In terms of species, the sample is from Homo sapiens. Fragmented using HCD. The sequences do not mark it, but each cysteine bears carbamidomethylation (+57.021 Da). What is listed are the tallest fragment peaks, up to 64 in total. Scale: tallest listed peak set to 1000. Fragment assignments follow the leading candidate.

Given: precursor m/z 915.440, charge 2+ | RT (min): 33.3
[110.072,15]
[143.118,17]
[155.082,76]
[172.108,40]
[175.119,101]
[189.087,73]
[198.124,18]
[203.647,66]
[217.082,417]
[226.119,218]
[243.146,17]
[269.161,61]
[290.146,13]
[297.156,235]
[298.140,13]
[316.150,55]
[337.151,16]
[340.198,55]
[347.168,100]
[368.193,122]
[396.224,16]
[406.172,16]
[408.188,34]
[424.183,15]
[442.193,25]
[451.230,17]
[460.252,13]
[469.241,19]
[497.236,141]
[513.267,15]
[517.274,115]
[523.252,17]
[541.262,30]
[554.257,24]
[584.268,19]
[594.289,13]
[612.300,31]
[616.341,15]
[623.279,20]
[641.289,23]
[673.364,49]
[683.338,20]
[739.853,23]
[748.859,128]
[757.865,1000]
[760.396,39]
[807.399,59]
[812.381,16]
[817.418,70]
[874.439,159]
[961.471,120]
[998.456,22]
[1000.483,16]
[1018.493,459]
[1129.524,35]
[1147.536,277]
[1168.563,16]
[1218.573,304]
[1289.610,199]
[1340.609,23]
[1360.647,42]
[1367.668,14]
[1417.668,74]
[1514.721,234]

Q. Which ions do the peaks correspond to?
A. 175.119 y1 +R | 290.146 y2 +D | 347.168 y3 +G | 460.252 y4 +I | 517.274 y5 +G | 616.341 y6 +V | 673.364 y7 +G | 760.396 y8 +S | 817.418 y9 +G | 874.439 y10 +G | 961.471 y11 +S | 1018.493 y12 +G | 1147.536 y13 +E | 1218.573 y14 +A | 1289.610 y15 +A | 1360.647 y16 +A | 1417.668 y17 +G | 1514.721 y18 +P | 757.865 y18^2+ | 807.399 y19^2+ +V | 217.082 b2 +SE | 316.150 b3 +V | 541.262 b6 +PGA | 612.300 b7 +A | 683.338 b8 +A | 812.381 b9 +E | 1000.483 y12-H2O | 1129.524 y13-H2O | 748.859 y18-H2O^2+ | 298.140 b3-H2O | 523.252 b6-H2O | 594.289 b7-H2O | 189.087 a2 | 513.267 a6 | 155.082 internal PG | 226.119 internal PGA | 297.156 internal PGAA | 368.193 internal PGAAA | 497.236 internal PGAAAE

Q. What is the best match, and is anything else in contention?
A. SEVPGAAAEGSGGSGVGIGDR, probability 99%